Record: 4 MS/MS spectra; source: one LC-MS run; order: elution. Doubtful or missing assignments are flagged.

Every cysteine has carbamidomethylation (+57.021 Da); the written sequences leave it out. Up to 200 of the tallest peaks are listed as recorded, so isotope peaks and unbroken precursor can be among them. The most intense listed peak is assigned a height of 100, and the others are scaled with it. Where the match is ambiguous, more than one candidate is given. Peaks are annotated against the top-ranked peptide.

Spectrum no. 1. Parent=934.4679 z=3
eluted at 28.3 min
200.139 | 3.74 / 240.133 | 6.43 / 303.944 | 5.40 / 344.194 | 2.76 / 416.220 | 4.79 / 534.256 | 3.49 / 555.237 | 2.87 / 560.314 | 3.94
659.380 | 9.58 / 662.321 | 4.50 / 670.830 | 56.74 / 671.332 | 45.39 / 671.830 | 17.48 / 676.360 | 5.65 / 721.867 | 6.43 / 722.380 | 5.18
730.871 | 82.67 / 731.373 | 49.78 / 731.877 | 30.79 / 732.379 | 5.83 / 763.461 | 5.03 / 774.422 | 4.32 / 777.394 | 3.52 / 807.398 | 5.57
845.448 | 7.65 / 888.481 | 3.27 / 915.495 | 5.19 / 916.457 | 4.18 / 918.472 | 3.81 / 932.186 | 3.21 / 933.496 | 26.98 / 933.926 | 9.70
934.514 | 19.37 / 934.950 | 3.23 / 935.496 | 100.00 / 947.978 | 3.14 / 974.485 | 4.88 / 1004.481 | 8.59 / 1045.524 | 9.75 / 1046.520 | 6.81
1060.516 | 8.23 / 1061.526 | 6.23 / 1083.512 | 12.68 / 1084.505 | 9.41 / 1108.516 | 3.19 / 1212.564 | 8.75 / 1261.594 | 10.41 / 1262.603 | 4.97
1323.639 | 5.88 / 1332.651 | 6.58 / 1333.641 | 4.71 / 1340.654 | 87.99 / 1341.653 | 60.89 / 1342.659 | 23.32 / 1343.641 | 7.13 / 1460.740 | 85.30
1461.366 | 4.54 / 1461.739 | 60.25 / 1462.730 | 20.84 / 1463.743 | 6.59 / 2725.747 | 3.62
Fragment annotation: nothing assigned
Likeliest peptide: no confident match
Observed mass: 2800.382 Da

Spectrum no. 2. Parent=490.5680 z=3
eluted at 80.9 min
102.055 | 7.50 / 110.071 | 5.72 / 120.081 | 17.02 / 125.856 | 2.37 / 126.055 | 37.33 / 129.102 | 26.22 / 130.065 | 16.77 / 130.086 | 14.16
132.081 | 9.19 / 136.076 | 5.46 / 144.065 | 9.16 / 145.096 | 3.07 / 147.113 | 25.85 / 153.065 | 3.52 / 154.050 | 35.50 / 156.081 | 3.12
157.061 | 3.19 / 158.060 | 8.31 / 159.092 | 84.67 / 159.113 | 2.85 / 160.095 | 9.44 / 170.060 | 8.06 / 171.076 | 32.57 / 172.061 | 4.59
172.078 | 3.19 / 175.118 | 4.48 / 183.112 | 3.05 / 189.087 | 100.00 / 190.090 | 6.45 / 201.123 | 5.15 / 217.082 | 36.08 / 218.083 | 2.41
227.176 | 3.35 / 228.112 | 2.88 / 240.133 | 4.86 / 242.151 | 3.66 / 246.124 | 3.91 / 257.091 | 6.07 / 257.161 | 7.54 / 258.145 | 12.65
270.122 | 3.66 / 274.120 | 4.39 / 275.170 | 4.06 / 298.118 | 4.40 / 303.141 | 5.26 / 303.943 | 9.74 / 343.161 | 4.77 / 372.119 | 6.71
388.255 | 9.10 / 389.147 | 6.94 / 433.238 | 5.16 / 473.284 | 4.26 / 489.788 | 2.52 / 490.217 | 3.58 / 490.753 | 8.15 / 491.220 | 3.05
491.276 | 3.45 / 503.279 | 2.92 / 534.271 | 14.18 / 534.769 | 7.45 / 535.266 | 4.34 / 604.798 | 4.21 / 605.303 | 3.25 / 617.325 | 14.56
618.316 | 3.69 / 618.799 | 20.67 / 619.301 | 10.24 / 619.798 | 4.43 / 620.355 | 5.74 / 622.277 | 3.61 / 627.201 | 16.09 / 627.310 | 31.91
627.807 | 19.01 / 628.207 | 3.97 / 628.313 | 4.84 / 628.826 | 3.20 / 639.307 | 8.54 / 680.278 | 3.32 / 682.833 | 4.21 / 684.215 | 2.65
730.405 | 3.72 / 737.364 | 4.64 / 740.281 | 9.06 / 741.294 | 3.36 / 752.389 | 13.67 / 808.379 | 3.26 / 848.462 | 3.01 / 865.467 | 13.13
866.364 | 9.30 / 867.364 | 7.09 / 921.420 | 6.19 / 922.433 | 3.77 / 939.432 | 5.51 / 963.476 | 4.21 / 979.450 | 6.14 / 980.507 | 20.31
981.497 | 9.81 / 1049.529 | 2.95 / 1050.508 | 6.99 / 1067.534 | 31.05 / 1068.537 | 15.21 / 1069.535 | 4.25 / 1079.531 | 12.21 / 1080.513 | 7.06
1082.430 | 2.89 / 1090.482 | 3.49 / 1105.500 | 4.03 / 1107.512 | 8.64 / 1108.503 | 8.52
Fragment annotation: imm(E) (102.055) | y1-H2O (129.102) | y1-NH3 (130.086) | y1 (147.113) | imm(W) (159.092) | imm(W) iso1 (160.095) | a2 (189.087) | a2 iso1 (190.090) | b2 (217.082) | b2 iso1 (218.083) | internal LL (227.176) | internal LQ (242.151) | internal WS-CO (246.124) | y2-H2O (257.161) | y2-NH3 (258.145) | internal WS (274.120) | y2 (275.170) | internal LND (343.161) | y3 (388.255) | y4 (503.279) | y9^2 (534.271) | y9^2 iso1 (534.769) | y9^2 iso2 (535.266) | y5 (617.325) | y10-NH3^2 (618.799) | y10-NH3^2 iso1 (619.301) | y10-NH3^2 iso2 (619.798) | b5 (627.201) | y10^2 (627.310) | y10^2 iso1 (627.807) | b5 iso1 (628.207) | y10^2 iso2 (628.313) | y11-H2O^2 (682.833) | y6 (730.405) | b6 (740.281) | y8-NH3 (963.476) | y8 (980.507) | y9-H2O (1049.529) | y9-NH3 (1050.508) | y9 (1067.534) | y9 iso1 (1068.537) | y9 iso2 (1069.535) | b9 (1082.430)
Likeliest peptide: SEWSDLLNDLQK + a sodium ion in place of a proton (+21.982 Da) (site open), fairly high, 90%
Observed mass: 1468.682 Da

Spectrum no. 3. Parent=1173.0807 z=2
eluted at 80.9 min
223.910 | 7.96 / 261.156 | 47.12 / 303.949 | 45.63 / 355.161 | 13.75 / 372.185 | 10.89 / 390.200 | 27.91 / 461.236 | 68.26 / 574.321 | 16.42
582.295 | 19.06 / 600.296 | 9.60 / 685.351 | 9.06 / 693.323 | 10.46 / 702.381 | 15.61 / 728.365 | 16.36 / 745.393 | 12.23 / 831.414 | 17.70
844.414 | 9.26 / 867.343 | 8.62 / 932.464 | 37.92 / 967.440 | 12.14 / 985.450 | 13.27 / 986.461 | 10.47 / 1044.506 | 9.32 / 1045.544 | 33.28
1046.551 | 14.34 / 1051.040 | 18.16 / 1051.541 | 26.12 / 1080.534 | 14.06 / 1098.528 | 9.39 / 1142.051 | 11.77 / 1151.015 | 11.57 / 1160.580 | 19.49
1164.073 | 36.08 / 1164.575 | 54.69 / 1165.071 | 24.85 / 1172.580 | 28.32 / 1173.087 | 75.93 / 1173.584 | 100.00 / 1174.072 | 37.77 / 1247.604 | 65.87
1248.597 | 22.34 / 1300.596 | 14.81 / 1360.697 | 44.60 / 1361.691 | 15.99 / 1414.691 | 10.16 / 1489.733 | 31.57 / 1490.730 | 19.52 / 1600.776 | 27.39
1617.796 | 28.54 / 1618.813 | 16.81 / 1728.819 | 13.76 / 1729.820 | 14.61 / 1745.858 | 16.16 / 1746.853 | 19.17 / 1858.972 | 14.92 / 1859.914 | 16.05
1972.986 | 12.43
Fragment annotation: y3 (261.156) | b3-H2O (355.161) | y4-H2O (372.185) | y4 (390.200) | y5 (461.236) | y6 (574.321) | b5-H2O (582.295) | b5 (600.296) | y7-NH3 (685.351) | y7 (702.381) | b6 (728.365) | y8 (831.414) | y9 (932.464) | b8-H2O (967.440) | b8 (985.450) | b8 iso1 (986.461) | y10 (1045.544) | y10 iso1 (1046.551) | y19^2 (1051.040) | y19^2 iso1 (1051.541) | b9-H2O (1080.534) | b9 (1098.528) | y11 (1160.580) | precursor-H2O^2 (1164.073) | precursor-H2O^2 iso1 (1164.575) | precursor-H2O^2 iso2 (1165.071) | y12 (1247.604) | y12 iso1 (1248.597) | b11 (1300.596) | y13 (1360.697) | y13 iso1 (1361.691) | y14 (1489.733) | y14 iso1 (1490.730) | y15-NH3 (1600.776) | y15 (1617.796) | y15 iso1 (1618.813) | y16-NH3 (1728.819) | y16-NH3 iso1 (1729.820) | y16 (1745.858) | y16 iso1 (1746.853) | y17 (1858.972) | y18 (1972.986)
Likeliest peptide: EN[Deamidated]KNLQQEISDLTEQIAEGGK, fairly high, 95%
Observed mass: 2344.147 Da

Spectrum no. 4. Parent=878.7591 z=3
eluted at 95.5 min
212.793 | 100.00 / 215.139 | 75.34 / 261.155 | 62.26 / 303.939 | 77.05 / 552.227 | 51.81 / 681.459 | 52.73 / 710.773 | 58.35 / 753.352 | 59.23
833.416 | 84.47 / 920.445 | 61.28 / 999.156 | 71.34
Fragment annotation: nothing assigned
Likeliest peptide: not identified
Observed mass: 2633.255 Da

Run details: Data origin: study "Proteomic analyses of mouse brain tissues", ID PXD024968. The sample was prepared from Mus musculus. Protease for the digest: trypsin. Which instrument and fragmentation? Q Exactive HF and HCD.